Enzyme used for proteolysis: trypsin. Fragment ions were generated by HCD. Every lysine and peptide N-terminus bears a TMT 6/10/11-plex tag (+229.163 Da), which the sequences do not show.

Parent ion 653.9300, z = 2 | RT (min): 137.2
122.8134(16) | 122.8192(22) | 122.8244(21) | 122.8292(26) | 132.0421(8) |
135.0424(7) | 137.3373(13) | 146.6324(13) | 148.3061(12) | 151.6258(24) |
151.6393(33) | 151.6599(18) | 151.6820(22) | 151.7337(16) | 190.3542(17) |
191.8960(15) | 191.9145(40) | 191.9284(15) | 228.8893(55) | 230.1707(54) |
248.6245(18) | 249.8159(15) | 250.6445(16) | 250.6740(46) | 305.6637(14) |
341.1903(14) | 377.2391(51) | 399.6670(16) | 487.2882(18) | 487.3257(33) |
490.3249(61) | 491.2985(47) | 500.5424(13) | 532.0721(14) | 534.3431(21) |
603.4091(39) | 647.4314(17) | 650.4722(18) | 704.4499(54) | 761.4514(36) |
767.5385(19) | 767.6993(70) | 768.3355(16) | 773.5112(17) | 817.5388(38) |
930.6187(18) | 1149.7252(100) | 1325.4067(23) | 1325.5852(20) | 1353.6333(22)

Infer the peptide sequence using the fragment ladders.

At charge 2+, a precursor m/z of 653.9300 gives a neutral mass of 1305.845 Da.

y-ion series, C-terminus onward, starting at 19.018 (water plus a proton):
y ion 534.3431: +515.3253 = an open gap
y ion 647.4314: +113.0883 = L/I
y ion 704.4499: +57.0185 = G
y ion 817.5388: +113.0889 = L/I
y ion 930.6187: +113.0799 = L/I
End of the y ladder to MH+: 376.23 = F with the terminal +229.16

The b ladder begins at 1.007 (a proton) and is read from the N-terminus:
b1 377.2391: +376.2318 = F with the terminal +229.16
b2 490.3249: +113.0858 = L/I
b3 603.4091: +113.0842 = L/I
b5 773.5112: +170.1021 = a gap consistent with A + V, or G + L/I
Last b ion to MH+ minus water: 515.33 = an open gap

What the steps support is FLLGL[gap 515.3253]; they leave the rest open. Any L could be I.

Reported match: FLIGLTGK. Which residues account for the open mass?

515.3253 = TGK[TMT6plex] (calculated 515.327)
The whole peptide comes to 1305.843 Da, against 1305.845 measured.

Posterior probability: 99%
Peak assignments: 230.1707 = tag ion, 377.2391 = b1, 490.3249 = b2, 534.3431 = y3, 603.4091 = b3, 647.4314 = y4, 704.4499 = y5, 773.5112 = b5, 817.5388 = y6, 930.6187 = y7